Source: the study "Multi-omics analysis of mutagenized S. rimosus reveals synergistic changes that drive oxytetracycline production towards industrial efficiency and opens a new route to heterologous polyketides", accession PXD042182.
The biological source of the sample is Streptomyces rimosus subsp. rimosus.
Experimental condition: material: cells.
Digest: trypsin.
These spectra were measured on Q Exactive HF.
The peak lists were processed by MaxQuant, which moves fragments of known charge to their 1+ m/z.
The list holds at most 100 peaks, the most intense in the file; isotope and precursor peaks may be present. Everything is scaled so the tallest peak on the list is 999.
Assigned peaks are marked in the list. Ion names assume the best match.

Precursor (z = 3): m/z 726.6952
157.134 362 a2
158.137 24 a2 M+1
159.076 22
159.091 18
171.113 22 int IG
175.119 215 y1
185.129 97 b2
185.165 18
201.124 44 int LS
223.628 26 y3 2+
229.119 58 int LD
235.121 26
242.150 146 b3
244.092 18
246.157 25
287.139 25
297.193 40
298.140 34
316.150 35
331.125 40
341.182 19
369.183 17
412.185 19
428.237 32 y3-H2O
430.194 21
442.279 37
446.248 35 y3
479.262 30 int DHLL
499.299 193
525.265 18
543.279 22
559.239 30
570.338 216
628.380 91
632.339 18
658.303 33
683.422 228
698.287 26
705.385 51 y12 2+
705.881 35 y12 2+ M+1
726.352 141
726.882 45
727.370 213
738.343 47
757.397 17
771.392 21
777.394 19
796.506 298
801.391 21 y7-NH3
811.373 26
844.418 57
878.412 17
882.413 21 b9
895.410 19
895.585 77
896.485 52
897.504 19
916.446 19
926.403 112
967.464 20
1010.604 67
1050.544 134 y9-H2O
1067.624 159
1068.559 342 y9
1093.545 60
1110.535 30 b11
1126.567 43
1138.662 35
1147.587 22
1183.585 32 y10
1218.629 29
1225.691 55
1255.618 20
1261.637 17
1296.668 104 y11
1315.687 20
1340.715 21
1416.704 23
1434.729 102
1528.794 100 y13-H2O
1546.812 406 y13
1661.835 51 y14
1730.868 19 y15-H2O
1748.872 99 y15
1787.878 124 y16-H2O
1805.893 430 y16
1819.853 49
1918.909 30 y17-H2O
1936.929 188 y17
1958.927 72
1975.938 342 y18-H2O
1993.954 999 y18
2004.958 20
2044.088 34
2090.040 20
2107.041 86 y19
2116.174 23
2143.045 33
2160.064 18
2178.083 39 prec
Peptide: AIGMGSDHLLDHLLSGDRDR - secure, 99%
Mods: none | Calculated mass: 2177.0647 Da | Matched intensity: 58% | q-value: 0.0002 | Protein match: Phosphoglycolate phosphatase (gph1, A0ABY3YVZ8) | Organism: Streptomyces rimosus